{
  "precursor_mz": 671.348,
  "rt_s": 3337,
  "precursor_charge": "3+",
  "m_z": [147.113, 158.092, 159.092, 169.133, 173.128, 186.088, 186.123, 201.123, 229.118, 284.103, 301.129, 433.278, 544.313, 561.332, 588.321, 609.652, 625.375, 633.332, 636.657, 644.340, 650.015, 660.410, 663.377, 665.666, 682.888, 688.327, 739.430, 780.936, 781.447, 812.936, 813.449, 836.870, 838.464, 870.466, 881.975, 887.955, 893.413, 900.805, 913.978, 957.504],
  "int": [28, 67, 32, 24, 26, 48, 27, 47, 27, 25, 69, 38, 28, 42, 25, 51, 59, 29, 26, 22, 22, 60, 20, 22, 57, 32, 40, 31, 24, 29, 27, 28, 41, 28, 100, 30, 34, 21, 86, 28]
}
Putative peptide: NASDM[+15.9949]IDKLTLTFNRTR (confidence 90%)
Mods: oxidation on M5
Theoretical neutral mass: 2011.0157 Da
Share of listed intensity explained: 46%
From protein: ATP synthase F(1) complex subunit gamma, mitochondrial (Atp5f1c, Q91VR2)
Residues: 263-279
Organism: Mus musculus
Observed mass: 2011.022 Da
Stretches of unproven order: D4-M5, L9-R17
Ions assigned: a2 = 158.092, b2 = 186.088, y9++ = 561.332, y15+++ = 609.652, y10++ = 625.375, y16+++ = 633.332, precursor-CH4SO+++ = 650.015, precursor-NH3+++ = 665.666, y11++ = 682.888, y12++ = 739.430, y14-CH4SO++ = 838.464, y14++ = 870.466, y15-CH4SO++ = 881.975, y15++ = 913.978

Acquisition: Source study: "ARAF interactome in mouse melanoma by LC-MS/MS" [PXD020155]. Organism of origin: Mus musculus. Enzymatic digestion was performed using trypsin. Instrument: Q Exactive HF-X (fragmentation by HCD).